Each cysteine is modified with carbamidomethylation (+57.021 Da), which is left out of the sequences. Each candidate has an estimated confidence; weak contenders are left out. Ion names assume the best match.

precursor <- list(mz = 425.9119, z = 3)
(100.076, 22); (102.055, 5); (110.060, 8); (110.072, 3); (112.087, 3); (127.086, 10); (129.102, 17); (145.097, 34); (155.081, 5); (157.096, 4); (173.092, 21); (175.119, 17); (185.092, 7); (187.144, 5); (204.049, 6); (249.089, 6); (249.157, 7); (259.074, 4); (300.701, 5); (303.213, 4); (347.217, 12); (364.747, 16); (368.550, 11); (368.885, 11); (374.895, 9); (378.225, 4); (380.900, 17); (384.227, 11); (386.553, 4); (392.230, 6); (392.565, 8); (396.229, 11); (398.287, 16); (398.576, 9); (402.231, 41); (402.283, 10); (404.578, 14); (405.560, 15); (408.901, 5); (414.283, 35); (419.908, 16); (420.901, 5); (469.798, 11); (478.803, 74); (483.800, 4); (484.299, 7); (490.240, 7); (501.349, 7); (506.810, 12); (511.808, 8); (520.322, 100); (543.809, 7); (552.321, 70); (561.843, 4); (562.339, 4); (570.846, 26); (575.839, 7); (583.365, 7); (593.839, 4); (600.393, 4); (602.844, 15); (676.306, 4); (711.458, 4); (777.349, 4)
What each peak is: 175.12 = y1, 600.39 = y5, 300.70 = y5^2+, 364.75 = y6^2+, 414.28 = y7^2+, 478.80 = y8^2+, 552.32 = y9^2+, 368.55 = y9^3+, 602.84 = y10^2+, 402.23 = y10^3+, 173.09 = b2, 484.30 = y4-NH3, 583.37 = y5-NH3, 711.46 = y6-NH3, 469.80 = y8-H2O^2+, 520.32 = y9-CH4SO^2+, 543.81 = y9-NH3^2+, 570.85 = y10-CH4SO^2+, 593.84 = y10-H2O^2+, 155.08 = b2-H2O, 145.10 = a2, 404.58 = parent-CH4SO^3+, 419.91 = parent-H2O^3+, 129.10 = VG-CO internal, 157.10 = VG internal, 249.09 = TM(ox) internal, 102.06 = immonium E, 112.09 = immonium R-NH3, 368.89 = y9^3+ isotope
Suggested sequence: ATM(ox)EVKVGRLR
How sure: very high, 99%
PTMs: oxidation on M3; Molecular formula: C53H98N18O16S; Theoretical neutral mass: 1274.7129 Da; Mass error: +0.8 ppm; Backbone bonds with an ion: 7 of 10; From protein: Epiplakin (EPPK1, P58107); Taxon: Homo sapiens; Neutral mass: 1274.714 Da; Residues whose order the peaks leave open: V7-L10

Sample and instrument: The sample under study is from Homo sapiens. Sample details: strain: HCC1143; material: cells; extract: HLA class I bound peptides (immunoprecipitation); method: Q Exactive. For these spectra the fragmentation method was HCD.